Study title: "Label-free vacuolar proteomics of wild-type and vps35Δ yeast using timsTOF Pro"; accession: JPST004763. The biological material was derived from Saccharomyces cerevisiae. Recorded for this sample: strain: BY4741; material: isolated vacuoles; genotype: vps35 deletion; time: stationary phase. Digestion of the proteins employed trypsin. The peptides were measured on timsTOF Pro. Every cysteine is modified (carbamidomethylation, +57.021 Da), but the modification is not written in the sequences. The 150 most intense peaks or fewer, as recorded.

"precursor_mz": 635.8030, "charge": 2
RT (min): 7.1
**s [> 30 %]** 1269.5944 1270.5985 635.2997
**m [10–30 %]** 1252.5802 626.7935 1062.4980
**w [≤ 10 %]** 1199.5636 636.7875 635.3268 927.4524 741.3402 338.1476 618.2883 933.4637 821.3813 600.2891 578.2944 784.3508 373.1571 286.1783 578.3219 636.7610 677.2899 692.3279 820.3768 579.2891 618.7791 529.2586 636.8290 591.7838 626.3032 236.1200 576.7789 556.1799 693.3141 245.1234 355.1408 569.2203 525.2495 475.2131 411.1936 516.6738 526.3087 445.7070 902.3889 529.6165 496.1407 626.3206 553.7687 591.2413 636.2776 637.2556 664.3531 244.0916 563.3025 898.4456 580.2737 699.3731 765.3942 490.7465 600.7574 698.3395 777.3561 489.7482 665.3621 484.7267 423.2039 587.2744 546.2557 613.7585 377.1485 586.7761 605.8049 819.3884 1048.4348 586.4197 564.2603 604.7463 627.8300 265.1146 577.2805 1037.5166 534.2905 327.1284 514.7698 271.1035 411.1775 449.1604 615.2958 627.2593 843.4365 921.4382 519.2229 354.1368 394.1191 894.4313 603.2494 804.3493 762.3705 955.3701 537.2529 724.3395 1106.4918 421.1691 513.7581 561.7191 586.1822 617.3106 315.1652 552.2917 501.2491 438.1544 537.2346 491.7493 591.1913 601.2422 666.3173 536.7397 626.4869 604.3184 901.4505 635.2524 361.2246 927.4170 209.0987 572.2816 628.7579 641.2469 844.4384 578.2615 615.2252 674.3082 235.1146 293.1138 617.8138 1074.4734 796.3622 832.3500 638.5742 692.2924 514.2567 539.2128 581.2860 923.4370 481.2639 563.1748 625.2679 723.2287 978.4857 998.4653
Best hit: AHELQSEDVSR [very high]
PTMs: none
Monoisotopic mass: 1269.5949 Da
Precursor error: -2.7 ppm
Explained intensity: 30%
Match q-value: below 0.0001
From protein: Protein MLP2 (MLP2, P40457)
Location: 1341-1351
Residues the ladder does not order: E7-D8, V9-R11
Fragment assignments:
- parent, 1270.5985
- parent-H2O²⁺, 626.7935
- y9, 1062.4980
- y10, 1199.5636
- b3, 338.1476
- y8, 933.4637
- y10²⁺, 600.2891
- y6, 692.3279
- y7, 820.3768
- b5, 579.2891
- y10-NH3²⁺, 591.7838
- y2-NH3, 245.1234
- b7-H2O, 777.3561
- y5-H2O, 587.2744
- b6, 666.3173
- y3, 361.2246
- y6-H2O, 674.3082